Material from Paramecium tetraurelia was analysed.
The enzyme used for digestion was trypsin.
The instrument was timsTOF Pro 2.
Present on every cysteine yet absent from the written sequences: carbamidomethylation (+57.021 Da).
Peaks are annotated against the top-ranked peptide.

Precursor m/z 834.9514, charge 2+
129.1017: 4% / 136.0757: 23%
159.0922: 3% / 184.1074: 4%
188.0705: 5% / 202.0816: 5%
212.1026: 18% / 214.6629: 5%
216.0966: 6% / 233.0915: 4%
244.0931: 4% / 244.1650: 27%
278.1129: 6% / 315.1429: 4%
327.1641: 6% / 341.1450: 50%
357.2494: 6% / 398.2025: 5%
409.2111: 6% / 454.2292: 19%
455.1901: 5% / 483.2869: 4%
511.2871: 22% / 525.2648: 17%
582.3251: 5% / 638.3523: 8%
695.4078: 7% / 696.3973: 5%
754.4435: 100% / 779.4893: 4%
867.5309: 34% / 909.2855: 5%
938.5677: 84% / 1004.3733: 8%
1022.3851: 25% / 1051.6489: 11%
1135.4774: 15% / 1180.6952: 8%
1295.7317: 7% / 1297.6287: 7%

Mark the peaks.
754.4435 -> y7; 938.5677 -> y9; 341.1450 -> PNE internal; 867.5309 -> y8; 244.1650 -> y2; 136.0757 -> immonium Y; 511.2871 -> PQTAL internal; 454.2292 -> PNEI internal; 212.1026 -> NP internal; 525.2648 -> PNEIA internal; 1051.6489 -> y10; 1180.6952 -> y11; 638.3523 -> PNEIAL internal; 216.0966 -> NE-CO internal; 327.1641 -> PQT internal; 278.1129 -> b2; 357.2494 -> y3; 455.1901 -> NPNE internal; 696.3973 -> y13^2; 398.2025 -> PQTA internal; 184.1074 -> NP-CO internal; 244.0931 -> NE internal; 129.1017 -> y1-H2O

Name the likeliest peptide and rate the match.
YNPNEIALPQTALPK, near certain, 99%

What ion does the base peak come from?
That's y7 at m/z 754.4435, in other words the last 7 residues (PQTALPK), charge 1+.